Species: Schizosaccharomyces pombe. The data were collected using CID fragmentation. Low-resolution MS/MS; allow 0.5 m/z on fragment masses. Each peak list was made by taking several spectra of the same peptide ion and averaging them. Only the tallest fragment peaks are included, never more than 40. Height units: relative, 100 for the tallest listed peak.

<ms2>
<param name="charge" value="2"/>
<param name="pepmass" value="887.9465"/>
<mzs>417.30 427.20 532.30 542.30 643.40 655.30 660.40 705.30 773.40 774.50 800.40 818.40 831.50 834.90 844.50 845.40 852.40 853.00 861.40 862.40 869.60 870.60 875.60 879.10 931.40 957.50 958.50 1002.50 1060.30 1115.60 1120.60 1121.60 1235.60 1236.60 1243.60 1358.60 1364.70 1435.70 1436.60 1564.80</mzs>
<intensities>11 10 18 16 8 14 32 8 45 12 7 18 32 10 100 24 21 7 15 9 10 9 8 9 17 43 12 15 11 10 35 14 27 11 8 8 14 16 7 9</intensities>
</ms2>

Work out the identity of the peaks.
417.30 y3; 532.30 y4; 660.40 y5; 773.40 y6; 844.50 y7; 957.50 y8; 1120.60 y9; 1235.60 y10; 1364.70 y11; 1435.70 y12; 1564.80 y13; 831.50 y14^2; 655.30 b6; 818.40 b7; 931.40 b8; 1002.50 b9; 1115.60 b10; 1243.60 b11; 1358.60 b12; 643.40 y5-17; 800.40 b7-18; 879.10 precursor-18^2; 774.50 y6 13C; 845.40 y7 13C; 958.50 y8 13C; 1121.60 y9 13C; 1236.60 y10 13C; 1436.60 y12 13C

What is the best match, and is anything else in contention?
IPEAEDYIALQDLER
Match confidence: firm

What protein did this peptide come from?
SWI/SNF and RSC complexes subunit ssr3 (ssr3, Q9P7S3), residues 41 to 55.

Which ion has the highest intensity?
The identity of the m/z 844.50 peak is y7: the last 7 residues (ALQDLER), charge 1+.